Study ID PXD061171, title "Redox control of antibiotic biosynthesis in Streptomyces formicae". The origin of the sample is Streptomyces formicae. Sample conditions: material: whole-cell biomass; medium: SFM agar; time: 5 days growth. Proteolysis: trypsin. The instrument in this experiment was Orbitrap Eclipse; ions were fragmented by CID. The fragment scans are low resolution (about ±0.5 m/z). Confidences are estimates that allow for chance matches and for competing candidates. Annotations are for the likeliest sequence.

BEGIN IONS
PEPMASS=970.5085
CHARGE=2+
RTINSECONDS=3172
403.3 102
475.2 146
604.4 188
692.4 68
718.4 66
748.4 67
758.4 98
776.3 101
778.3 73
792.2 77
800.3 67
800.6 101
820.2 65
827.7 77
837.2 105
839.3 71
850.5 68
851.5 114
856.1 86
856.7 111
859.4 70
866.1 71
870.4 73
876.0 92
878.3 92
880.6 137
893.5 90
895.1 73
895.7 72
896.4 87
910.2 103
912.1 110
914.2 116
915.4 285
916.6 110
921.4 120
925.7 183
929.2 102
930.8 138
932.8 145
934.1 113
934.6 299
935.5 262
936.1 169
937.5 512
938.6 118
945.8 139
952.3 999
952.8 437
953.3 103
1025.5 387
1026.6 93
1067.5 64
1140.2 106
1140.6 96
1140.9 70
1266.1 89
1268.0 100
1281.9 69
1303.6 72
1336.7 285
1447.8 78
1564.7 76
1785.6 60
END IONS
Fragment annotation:
- 839.3: y5
- 1025.5: y7
- 1140.6: y8
- 1336.7: y10
- 1564.7: y12
- 475.2: b2
- 604.4: b3
- 800.6: b5
- 915.4: b6
- 1303.6: b10
- 1447.8: y11-H2O
- 916.6: b6 isotope
- 1026.6: y7 isotope
Best match: (tmtpro)-AVEPVDGESDADK(tmtpro) (confidence 99%)
Modified residues: a TMTpro tag on the N-terminus and a TMTpro tag on K13; Elemental formula: C70[13C]14H136N16[15N]4O31; Mass error: -0.4 ppm; Intensity explained: 22%; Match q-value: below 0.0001; Taxon: Streptomyces formicae; Order taken from the database: P4-V5, G7-E8, S9-D10, A11-K13